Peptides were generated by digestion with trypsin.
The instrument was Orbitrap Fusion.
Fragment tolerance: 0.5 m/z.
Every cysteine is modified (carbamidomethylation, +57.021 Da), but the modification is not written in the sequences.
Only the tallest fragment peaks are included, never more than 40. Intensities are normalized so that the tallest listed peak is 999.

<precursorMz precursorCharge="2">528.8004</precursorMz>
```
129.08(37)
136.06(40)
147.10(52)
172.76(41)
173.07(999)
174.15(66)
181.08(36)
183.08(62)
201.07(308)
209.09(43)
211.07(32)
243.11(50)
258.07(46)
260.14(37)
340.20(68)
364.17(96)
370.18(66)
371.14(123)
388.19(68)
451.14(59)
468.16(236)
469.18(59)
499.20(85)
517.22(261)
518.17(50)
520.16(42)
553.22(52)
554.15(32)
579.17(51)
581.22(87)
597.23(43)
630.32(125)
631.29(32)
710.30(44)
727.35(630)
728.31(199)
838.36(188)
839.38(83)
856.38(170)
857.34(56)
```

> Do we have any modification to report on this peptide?
No reportable modification.

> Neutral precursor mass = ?
1055.586 Da, where the mass equals 2 times (m/z − 1.00728).

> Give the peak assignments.
  129.08 y1-H2O
  147.10 y1
  173.07 a2
  183.08 b2-H2O
  201.07 b2
  243.11 y2-NH3
  260.14 y2
  364.17 y6++
  370.18 y3-H2O
  371.14 y3-NH3
  388.19 y3
  499.20 y4-H2O
  517.22 y4
  518.17 y4 isotope
  630.32 y5
  631.29 y5 isotope
  710.30 y6-NH3
  727.35 y6
  728.31 y6 isotope
  838.36 y7-H2O
  856.38 y7
  857.34 y7 isotope

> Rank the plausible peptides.
SIEPIEQIK
Certainty: almost certain

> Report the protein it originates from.
Arsenite-activated ATPase ArsA (Tery_2327, Q112M5), residues 611 to 619.